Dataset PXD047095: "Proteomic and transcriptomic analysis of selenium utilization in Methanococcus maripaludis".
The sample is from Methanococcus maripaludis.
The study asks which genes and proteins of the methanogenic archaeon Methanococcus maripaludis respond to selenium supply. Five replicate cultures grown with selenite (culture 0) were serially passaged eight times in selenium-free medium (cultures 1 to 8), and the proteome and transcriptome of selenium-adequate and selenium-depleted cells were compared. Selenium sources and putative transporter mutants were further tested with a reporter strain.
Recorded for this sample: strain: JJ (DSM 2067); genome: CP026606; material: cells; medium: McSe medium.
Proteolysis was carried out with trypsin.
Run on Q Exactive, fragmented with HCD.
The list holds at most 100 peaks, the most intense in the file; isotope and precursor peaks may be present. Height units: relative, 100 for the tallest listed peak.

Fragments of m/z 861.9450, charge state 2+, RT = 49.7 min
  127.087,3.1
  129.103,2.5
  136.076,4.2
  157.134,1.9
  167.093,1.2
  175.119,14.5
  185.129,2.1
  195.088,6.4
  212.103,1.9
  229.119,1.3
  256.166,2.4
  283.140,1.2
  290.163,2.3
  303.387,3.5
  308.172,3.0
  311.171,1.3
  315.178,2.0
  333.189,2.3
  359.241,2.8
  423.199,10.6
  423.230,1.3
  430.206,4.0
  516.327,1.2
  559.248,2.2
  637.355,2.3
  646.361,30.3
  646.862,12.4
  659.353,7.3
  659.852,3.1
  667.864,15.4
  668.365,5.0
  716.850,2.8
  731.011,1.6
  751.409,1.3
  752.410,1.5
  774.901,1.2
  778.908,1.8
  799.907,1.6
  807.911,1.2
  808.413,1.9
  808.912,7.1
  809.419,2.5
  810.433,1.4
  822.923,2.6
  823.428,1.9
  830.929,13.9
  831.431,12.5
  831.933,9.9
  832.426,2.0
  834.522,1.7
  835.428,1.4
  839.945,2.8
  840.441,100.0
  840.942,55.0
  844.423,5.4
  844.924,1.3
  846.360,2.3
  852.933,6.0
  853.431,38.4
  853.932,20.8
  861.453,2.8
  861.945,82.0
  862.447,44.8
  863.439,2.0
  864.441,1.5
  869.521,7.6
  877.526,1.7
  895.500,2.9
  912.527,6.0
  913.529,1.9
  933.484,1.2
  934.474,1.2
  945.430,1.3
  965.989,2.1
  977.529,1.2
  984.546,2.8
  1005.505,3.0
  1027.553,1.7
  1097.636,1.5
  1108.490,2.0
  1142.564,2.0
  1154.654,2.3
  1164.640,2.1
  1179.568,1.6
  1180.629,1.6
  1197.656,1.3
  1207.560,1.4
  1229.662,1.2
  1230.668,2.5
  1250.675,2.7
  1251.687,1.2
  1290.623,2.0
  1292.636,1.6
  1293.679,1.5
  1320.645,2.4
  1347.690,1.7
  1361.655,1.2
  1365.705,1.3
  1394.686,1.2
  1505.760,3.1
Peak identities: 175.119 [y1+ +R] | 516.327 [y4+ +IGK(+43.01)] | 877.526 [y7+ +VYV] | 1164.640 [y10+ +SAE] | 1293.679 [y11+ +E] | 315.178 [b3+ +ASR] | 430.206 [b4+ +D] | 559.248 [b5+ +E] | 846.360 [b8+ +SAE] | 945.430 [b9+ +V] | 1108.490 [b10+ +Y] | 1207.560 [b11+ +V] | 1320.645 [b12+ +I] | 1179.568 [a11+] | 852.933 [parent-H2O++] | 853.431 [parent-NH3++] | 861.945 [parent++] | 136.076 [imm(Y)] | 853.932 [parent-NH3++ isotope] | 862.447 [parent++ isotope]
Matches: {"ASRDESAEVYVIGK(+43.01)R": "75%"}
Precursor neutral mass: 1721.875 Da